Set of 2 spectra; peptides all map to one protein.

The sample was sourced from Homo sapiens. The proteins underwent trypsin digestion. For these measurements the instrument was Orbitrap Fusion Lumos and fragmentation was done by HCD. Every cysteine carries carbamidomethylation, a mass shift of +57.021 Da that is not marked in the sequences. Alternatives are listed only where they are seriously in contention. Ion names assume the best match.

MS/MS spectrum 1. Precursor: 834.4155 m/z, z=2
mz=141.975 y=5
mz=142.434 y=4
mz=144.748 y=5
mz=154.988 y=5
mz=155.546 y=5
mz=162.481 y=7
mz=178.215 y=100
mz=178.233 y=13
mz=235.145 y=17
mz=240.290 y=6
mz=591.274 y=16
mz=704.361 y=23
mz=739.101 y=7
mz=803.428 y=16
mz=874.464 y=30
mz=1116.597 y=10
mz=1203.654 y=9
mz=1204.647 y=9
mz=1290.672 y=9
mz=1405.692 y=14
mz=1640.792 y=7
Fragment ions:
ion	m/z
a2	235.145
y5	591.274
y6	704.361
y7	803.428
y8	874.464
y9	1116.597
y10	1203.654
y10 isotope	1204.647
y11	1290.672
y12	1405.692
Candidate peptides:
1. YVDSSK[+114.0429]AVIETADR, 0.99

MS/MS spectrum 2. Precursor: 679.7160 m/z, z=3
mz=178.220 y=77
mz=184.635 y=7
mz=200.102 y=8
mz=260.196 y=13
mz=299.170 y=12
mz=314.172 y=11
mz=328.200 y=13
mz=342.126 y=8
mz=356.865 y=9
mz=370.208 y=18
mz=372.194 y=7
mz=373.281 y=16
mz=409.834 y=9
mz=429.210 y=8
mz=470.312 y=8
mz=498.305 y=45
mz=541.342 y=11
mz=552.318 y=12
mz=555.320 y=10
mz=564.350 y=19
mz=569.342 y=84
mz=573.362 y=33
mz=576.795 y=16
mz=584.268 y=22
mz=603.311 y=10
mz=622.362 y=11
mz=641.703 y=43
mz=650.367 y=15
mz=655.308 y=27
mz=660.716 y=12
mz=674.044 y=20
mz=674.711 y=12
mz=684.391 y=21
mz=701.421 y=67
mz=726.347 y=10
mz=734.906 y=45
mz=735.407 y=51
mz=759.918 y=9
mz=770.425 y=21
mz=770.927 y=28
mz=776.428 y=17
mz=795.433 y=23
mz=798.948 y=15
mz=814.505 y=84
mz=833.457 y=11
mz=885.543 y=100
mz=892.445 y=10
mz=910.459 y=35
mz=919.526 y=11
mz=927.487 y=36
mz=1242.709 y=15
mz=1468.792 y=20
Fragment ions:
ion	m/z
int AQ	200.102
y2	260.196
int QGI	299.170
int AEL	314.172
b3	328.200
int AQGI	370.208
y3	373.281
int DK[+114.0429]A	429.210
a5	470.312
b5	498.305
b6-17	552.318
y9^2+	564.350
b6	569.342
y5	573.362
int PEDK[+114.0429]	584.268
int PEDK[+114.0429]A	655.308
precursor-17^3+	674.044
y6-17	684.391
y6	701.421
y12^2+	734.906
y12^2+ isotope	735.407
y13^2+	770.425
y13^2+ isotope	770.927
b8	795.433
y7	814.505
y8	885.543
b9	910.459
y10	1242.709
y12	1468.792
Candidate peptides:
1. KAQGIAPEDK[+114.0429]AIQAELLK, 0.99

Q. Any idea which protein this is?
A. Peptidyl-prolyl cis-trans isomerase D (PPID, Q08752).

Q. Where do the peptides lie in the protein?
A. YVDSSKAVIETADR (252-265), KAQGIAPEDKAIQAELLK (332-349).

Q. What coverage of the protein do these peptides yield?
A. 32 of 370 amino acid residues (9%).